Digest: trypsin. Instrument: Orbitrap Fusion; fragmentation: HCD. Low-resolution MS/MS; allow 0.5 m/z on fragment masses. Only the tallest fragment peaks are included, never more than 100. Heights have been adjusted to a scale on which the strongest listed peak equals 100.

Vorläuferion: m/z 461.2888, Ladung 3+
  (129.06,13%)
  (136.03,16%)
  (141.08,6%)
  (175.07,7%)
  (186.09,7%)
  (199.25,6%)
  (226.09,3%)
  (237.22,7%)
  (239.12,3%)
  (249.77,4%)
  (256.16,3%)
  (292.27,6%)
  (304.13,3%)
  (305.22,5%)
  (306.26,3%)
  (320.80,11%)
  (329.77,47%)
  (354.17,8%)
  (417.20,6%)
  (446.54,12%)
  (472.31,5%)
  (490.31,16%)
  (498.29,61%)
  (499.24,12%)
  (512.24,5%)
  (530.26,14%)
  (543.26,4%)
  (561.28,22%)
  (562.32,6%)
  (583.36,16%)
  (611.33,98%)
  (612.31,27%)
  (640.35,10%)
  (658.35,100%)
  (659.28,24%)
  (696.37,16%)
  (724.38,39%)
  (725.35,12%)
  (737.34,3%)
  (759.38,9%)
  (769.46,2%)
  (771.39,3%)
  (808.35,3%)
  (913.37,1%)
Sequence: VRLEILPAGKGTK [99%]
Modifications: none; Matched intensity: 83%; Order taken from the database: V1-R2, L3-E4, G9-K10, G11-K13
Ion assignments:
129.06  y1-H2O or b2++
239.12  b2-NH3
249.77  b4++
256.16  b2
305.22  y3
320.80  y7-H2O++
329.77  y7++
446.54  b8++
472.31  y5-H2O
490.31  y5
498.29  b4
499.24  b4 isotope
530.26  b10-H2O++
543.26  y6-H2O
561.28  y6
562.32  y6 isotope
583.36  a5
611.33  b5
612.31  b5 isotope
640.35  y7-H2O
658.35  y7
659.28  y7 isotope
724.38  b6
725.35  b6 isotope
771.39  y8